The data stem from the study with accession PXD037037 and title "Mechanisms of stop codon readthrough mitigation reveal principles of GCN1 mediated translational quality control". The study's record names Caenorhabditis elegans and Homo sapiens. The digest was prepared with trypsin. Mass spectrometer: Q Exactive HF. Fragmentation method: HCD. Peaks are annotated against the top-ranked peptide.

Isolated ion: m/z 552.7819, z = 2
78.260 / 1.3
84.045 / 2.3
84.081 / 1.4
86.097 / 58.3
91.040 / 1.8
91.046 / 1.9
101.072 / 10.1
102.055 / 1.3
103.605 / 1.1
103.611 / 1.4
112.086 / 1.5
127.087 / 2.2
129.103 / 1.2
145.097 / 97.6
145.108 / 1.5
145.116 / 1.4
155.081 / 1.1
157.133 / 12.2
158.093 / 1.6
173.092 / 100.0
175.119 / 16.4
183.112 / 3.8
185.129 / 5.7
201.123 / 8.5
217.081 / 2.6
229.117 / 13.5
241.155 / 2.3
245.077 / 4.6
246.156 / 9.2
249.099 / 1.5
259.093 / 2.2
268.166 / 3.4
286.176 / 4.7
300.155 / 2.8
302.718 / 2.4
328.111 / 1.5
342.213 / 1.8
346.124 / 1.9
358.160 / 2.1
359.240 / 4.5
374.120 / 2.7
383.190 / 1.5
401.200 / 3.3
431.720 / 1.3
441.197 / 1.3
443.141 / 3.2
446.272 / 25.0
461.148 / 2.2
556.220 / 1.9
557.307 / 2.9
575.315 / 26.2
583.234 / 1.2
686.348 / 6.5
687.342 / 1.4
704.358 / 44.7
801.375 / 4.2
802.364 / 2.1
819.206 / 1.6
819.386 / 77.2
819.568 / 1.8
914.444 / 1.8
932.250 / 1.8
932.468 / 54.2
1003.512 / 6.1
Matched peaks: {"b2+": 173.092, "a2+": 145.097, "y7+": 819.386, "immonium L/I": 86.097, "y8+": 932.468, "y6+": 704.358, "y5+": 575.315, "y4+": 446.272, "y1+": 175.119, "LD internal": 229.117, "AL-CO internal": 157.133, "y2+": 246.156, "SI internal": 201.123, "y6-H2O+": 686.348, "y9+": 1003.512, "AL internal": 185.129, "b3+": 286.176, "DE internal": 245.077, "y3+": 359.240, "y7-H2O+": 801.375, "SI-H2O internal": 183.112, "b3-H2O+": 268.166, "b4+": 401.200, "y5-H2O+": 557.307, "ALD internal": 300.155, "DEE internal": 374.120, "ES internal": 217.081, "immonium E-H2O": 84.045, "EE internal": 259.093, "DEES internal": 461.148, "LDE internal": 358.160, "y7-NH3+": 802.364, "EES internal": 346.124, "y3-NH3+": 342.213, "y1-NH3+": 158.093, "b4-H2O+": 383.190, "EES-H2O internal": 328.111, "immonium R-NH3": 112.086, "immonium E": 102.055, "b2-H2O+": 155.081}
Assignment: TALDEESIAR [high]
Calculated mass: 1103.5459 Da | Intensity explained: 93% | Cleavages seen: 9 of 9 | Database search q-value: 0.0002 | Protein: Paramyosin (unc-15, P10567) | Protein's organism: Caenorhabditis elegans | Precursor neutral mass: 1103.549 Da | Stretches of unproven order: none